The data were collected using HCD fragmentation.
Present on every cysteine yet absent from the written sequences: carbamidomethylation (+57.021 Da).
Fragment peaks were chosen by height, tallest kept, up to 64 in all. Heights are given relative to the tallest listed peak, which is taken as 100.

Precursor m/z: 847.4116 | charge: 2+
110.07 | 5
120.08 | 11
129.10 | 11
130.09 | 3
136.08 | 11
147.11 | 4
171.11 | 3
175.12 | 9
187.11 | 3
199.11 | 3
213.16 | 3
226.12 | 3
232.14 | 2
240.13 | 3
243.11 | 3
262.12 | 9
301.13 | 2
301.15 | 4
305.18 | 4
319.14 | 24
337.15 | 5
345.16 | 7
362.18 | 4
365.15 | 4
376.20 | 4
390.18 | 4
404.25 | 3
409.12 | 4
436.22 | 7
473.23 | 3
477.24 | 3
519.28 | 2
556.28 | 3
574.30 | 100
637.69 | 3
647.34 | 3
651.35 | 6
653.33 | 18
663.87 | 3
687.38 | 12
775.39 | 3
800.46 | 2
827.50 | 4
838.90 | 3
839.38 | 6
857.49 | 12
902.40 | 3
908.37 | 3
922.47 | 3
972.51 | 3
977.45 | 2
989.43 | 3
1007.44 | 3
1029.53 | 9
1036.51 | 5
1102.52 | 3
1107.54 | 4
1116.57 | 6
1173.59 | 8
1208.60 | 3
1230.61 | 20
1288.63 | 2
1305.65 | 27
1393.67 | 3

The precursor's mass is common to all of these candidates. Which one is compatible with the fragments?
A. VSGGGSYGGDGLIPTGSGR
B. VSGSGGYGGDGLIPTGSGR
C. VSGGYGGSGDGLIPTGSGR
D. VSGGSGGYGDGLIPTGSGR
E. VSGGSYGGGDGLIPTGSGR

The peptide is VSGGYGGSGDGLIPTGSGR (C). Matched ions (b and y): 14 for A, 12 for B, 17 for C, 14 for D and 14 for E.

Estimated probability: 99%
Annotation:
mz,ion
136.08,imm(Y)
171.11,internal-GL
175.12,y1
187.11,b2
199.11,internal-PT
226.12,b3-H2O
232.14,y2
301.15,b4
365.15,internal-SGGY
376.20,y4
477.24,y5
556.28,y6-H2O
574.30,y6
687.38,y7
800.46,y8
838.90,precursor-NH3 2+
857.49,y9
972.51,y10
989.43,b12-H2O
1007.44,b12
1029.53,y11
1102.52,b13-H2O
1116.57,y12
1173.59,y13
1230.61,y14
1393.67,y15